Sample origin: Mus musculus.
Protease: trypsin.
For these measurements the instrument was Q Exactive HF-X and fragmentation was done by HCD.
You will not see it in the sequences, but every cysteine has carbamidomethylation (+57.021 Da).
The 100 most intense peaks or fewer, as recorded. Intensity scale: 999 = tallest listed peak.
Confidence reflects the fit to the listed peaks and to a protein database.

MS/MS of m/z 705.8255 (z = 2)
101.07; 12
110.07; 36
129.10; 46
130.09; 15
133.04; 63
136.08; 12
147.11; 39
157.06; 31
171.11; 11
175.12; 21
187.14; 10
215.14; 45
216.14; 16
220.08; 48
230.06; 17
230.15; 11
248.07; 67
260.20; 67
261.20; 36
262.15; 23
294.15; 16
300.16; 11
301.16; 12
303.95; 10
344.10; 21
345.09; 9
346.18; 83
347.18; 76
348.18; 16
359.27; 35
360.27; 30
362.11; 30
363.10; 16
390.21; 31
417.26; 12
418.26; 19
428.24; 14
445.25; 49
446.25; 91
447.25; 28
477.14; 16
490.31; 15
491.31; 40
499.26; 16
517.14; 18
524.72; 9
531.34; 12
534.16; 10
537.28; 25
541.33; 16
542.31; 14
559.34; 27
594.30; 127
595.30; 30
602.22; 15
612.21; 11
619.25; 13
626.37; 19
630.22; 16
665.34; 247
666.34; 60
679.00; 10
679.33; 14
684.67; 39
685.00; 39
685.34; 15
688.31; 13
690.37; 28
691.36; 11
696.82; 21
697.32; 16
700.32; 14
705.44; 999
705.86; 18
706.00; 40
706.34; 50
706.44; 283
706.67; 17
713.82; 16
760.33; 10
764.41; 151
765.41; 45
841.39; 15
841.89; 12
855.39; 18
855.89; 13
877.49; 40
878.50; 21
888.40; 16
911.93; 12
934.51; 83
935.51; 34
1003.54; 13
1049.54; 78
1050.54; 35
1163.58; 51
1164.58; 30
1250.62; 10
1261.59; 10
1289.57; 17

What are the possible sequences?
CSNN[Deamidated]GLVAGFQSR
Conf.: very high

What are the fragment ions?
mz,ion
101.07,immonium Q
133.04,a1
171.11,internal-GL
175.12,y1
220.08,a2
230.06,b2-H2O
248.07,b2
262.15,y2
344.10,b3-H2O
345.09,b3-NH3
362.11,b3
390.21,y3
477.14,b4
517.14,b5-NH3
534.16,b5
537.28,y4
594.30,y5
595.30,y5+i
630.22,b6-NH3
665.34,y6
666.34,y6+i
696.82,prec-H2O^2
697.32,prec-H2O^2+i
764.41,y7
765.41,y7+i
877.49,y8
878.50,y8+i
934.51,y9
935.51,y9+i
1049.54,y10
1050.54,y10+i
1163.58,y11
1164.58,y11+i
1250.62,y12

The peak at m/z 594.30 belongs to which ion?
For m/z 594.30, the assignment is y5: the last 5 residues (GFQSR), charge 1+.

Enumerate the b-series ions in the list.
b2, b3, b4 and b5.